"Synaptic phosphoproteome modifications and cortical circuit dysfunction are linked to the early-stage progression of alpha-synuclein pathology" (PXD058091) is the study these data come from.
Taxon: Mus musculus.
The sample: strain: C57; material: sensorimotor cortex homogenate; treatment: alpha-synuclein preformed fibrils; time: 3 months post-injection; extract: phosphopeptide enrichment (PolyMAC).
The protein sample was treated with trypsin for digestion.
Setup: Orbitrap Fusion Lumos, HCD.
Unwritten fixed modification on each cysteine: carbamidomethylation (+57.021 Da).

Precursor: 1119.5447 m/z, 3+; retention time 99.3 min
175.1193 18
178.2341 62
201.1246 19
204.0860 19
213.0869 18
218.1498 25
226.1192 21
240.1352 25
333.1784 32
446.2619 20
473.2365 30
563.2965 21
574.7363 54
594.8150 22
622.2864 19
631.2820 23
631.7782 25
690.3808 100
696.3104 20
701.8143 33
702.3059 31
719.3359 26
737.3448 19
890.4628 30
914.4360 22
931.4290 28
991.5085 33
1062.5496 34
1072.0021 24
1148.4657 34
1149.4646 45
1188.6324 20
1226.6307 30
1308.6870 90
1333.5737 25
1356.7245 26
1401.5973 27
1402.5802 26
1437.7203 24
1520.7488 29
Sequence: VENHYDFQDIASVVALTQTYATAEPFIDAK
Match confidence: 90%
Runners-up: none close
Molecular formula: C152H226N36O50; Backbone bonds with an ion: 10 of 29; Source protein: Synapsin-2 (Syn2, Q64332); Measured neutral mass: 3355.612 Da; Order not fixed by the main ion series: V1-F7, Q8-D9, A11-Y20, A23-E24, P25-F26, A29-K30
Ions assigned: 690.3808 -> y6 | 574.7363 -> b9++ | 1149.4646 -> b9 isotope | 1062.5496 -> y10 | 1148.4657 -> b9 | 991.5085 -> y9 | 333.1784 -> y3 | 473.2365 -> internal-PFID | 1226.6307 -> y23++ | 890.4628 -> y8 | 1401.5973 -> b12-H2O | 1402.5802 -> b12-NH3 | 218.1498 -> y2 | 631.7782 -> b10++ isotope | 631.2820 -> b10++ | 446.2619 -> y4 | 201.1246 -> a2